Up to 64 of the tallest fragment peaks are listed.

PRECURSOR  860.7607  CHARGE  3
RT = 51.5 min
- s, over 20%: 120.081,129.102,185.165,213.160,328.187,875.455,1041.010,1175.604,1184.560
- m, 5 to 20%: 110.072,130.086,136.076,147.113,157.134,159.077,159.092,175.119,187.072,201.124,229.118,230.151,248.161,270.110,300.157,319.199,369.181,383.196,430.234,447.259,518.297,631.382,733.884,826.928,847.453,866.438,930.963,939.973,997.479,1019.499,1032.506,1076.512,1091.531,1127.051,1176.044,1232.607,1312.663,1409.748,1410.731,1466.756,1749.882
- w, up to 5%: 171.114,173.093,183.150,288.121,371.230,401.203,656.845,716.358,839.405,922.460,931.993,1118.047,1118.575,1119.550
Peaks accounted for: 147.113 is y1 +K | 248.161 is y2 +T | 319.199 is y3 +A | 447.259 is y4 +Q | 518.297 is y5 +A | 631.382 is y6 +L | 847.453 is y8 +SE | 1175.604 is y12 | 1312.663 is y13 +H | 656.845 is y13++ | 1409.748 is y14 +P | 1466.756 is y15 +G | 733.884 is y15++ | 826.928 is y16++ +W | 1749.882 is y17 +P | 875.455 is y17++ | 939.973 is y18++ +E | 997.479 is y19++ +D | 1041.010 is y20++ +S | 1091.531 is y21++ +T | 1127.051 is y22++ +A | 1184.560 is y23++ +D | 213.160 is b2 +VL | 328.187 is b3 +D | 129.102 is y1-H2O | 130.086 is y1-NH3 | 230.151 is y2-H2O | 430.234 is y4-NH3 | 866.438 is y17-H2O++ | 930.963 is y18-H2O++ | 1032.506 is y20-NH3++ | 1118.047 is y22-H2O++ | 1176.044 is y23-NH3++ | 1232.607 is y24-NH3++ | 185.165 is a2 | 159.077 is int. SA | 173.093 is int. AT | 187.072 is int. DA | 201.124 is int. LS | 229.118 is int. LD | 270.110 is int. DAT-H2O | 288.121 is int. DAT | 300.157 is int. LDA | 401.203 is int. LDAT | 110.072 is Imm-H | 159.092 is Imm-W
Rank 1: VLDATSDEPWGPHGSALSELAQATK (very strong)
Modified residues: none | Theoretical neutral mass: 2579.2504 Da | Mass error: +3.8 ppm | Explained intensity: 82% | Bonds covered: 19 of 24 | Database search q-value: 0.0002

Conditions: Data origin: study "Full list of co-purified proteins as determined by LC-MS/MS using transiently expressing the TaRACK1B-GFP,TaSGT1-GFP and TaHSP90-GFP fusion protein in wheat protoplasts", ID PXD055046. The sample comes from Triticum aestivum. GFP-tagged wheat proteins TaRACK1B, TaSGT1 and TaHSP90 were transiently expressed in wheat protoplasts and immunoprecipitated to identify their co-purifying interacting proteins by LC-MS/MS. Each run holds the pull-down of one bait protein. Experimental condition: material: protoplasts; genotype: transient expression of TaSGT1-GFP; treatment: bait TaSGT1-GFP; time: 16 h after transfection; extract: immunoprecipitation eluate. Enzyme used for proteolysis: trypsin. Fragmentation mode: HCD.